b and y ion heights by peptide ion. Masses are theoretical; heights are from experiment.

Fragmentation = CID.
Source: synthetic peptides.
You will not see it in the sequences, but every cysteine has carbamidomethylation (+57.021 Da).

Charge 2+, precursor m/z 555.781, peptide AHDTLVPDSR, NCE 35
209.103=17 [b2]
262.151=41 [y2]
324.130=9 [b3]
343.695=2 [y6^2]
367.695=3 [b7^2]
377.178=1 [y3]
425.178=6 [b4]
468.725=3 [b9^2]
474.231=45 [y4]
520.262=20 [y9^2]
538.262=100 [b5]
573.299=25 [y5]
637.330=44 [b6]
686.383=10 [y6]
787.431=19 [y7]
849.410=29 [b8]
902.458=45 [y8]

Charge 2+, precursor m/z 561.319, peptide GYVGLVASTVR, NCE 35
175.119=8 [y1]
221.092=10 [b2]
274.187=13 [y2]
320.160=14 [b3]
373.232=1 [y7^2]
375.235=25 [y3]
377.182=8 [b4]
401.743=2 [y8^2]
451.277=24 [y9^2]
462.267=91 [y4]
490.266=55 [b5]
532.809=2 [y10^2]
533.304=100 [y5]
589.334=58 [b6]
632.373=78 [y6]
660.372=67 [b7]
745.457=13 [y7]
747.404=23 [b8]
802.478=59 [y8]
848.451=8 [b9]
901.547=12 [y9]
947.520=6 [b10]

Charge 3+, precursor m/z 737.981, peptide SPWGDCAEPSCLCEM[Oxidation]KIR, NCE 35
288.203=1 [y2]
371.171=9 [b3]
416.298=1 [y3]
426.707=1 [y6^2]
428.193=3 [b4]
483.249=1 [y7^2]
543.220=6 [b5]
563.333=4 [y4]
606.780=1 [y9^2]
655.307=61 [y10^2]
692.376=4 [y5]
703.250=6 [b6]
719.828=14 [y11^2]
755.347=14 [y12^2]
774.288=2 [b7]
835.362=30 [y13^2]
852.407=5 [y6]
892.875=32 [y14^2]
903.330=14 [b8]
921.386=100 [y15^2]
965.491=4 [y7]
1014.426=63 [y16^2]
1019.412=4 [b17^2]
1087.415=1 [b10]
1125.521=1 [y8]
1247.446=1 [b11]
1309.606=4 [y10]

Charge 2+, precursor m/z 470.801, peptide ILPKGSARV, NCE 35
227.175=4 [b2]
309.190=2 [y6^2]
357.716=100 [y7^2]
412.261=3 [b8^2]
414.259=5 [y8^2]
489.278=14 [y5]
617.373=2 [y6]
714.426=18 [y7]

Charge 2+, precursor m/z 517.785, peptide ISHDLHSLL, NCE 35
201.123=8 [b2]
245.186=5 [y2]
332.218=2 [y3]
338.182=4 [b3]
352.180=8 [b6^2]
395.696=21 [b7^2]
417.727=47 [y7^2]
452.238=100 [b8^2]
461.243=25 [y8^2]
469.277=7 [y4]
566.293=4 [b5]
582.361=4 [y5]
697.388=7 [y6]
703.352=12 [b6]
790.384=8 [b7]
834.447=5 [y7]
903.468=4 [b8]
921.479=4 [y8]

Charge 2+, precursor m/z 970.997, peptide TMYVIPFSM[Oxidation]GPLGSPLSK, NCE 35
396.159=9 [b3]
444.282=5 [y4]
495.227=14 [b4]
531.314=2 [y5]
588.335=4 [y6]
608.311=16 [b5]
667.345=13 [y13^2]
701.419=1 [y7]
723.887=9 [y14^2]
773.421=3 [y15^2]
798.472=2 [y8]
852.432=2 [b7]
855.493=16 [y9]
939.464=7 [b8]
1002.529=3 [y10]
1086.500=4 [b9]
1089.561=3 [y11]
1143.521=1 [b10]
1236.629=2 [y12]
1240.574=1 [b11]
1333.682=100 [y13]
1353.658=3 [b12]
1410.680=3 [b13]
1446.766=10 [y14]
1497.712=5 [b14]
1545.834=1 [y15]
1708.898=1 [y16]

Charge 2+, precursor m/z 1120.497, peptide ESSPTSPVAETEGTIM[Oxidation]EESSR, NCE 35
349.183=4 [y3]
478.226=6 [y4]
502.214=1 [b5]
589.246=3 [b6]
607.268=11 [y5]
754.304=26 [y6]
777.851=1 [y14^2]
785.368=6 [b8]
826.378=13 [y15^2]
856.405=7 [b9]
867.388=18 [y7]
869.894=11 [y16^2]
920.417=1 [y17^2]
968.944=100 [y18^2]
985.447=10 [b10]
1012.460=43 [y19^2]
1025.457=50 [y9]
1055.976=1 [y20^2]
1086.495=5 [b11]
1154.499=20 [y10]
1215.538=9 [b12]
1255.547=58 [y11]
1272.559=3 [b13]
1373.607=5 [b14]
1384.590=40 [y12]
1455.627=58 [y13]
1486.691=5 [b15]
1554.695=3 [y14]
1633.726=8 [b16]
1651.748=62 [y15]
1738.780=11 [y16]
1762.769=2 [b17]
1839.828=2 [y17]
1891.811=3 [b18]

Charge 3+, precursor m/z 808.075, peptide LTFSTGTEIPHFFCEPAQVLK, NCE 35
362.207=1 [b3]
449.239=3 [b4]
550.287=3 [b5]
607.309=2 [b6]
619.816=2 [y10^2]
655.414=5 [y6]
666.335=1 [b12^2]
688.345=3 [y11^2]
708.356=1 [b7]
736.871=85 [y12^2]
739.869=2 [b13^2]
784.456=4 [y7]
793.413=27 [y13^2]
819.885=4 [b14^2]
837.399=4 [b8]
857.935=16 [y14^2]
884.406=3 [b15^2]
908.459=28 [y15^2]
932.932=7 [b16^2]
936.969=100 [y16^2]
944.487=3 [y8]
950.483=4 [b9]
987.493=52 [y17^2]
1031.009=58 [y18^2]
1032.480=19 [b18^2]
1091.555=3 [y9]
1104.543=84 [y19^2]
1155.067=6 [y20^2]
1238.624=1 [y10]
1472.735=2 [y12]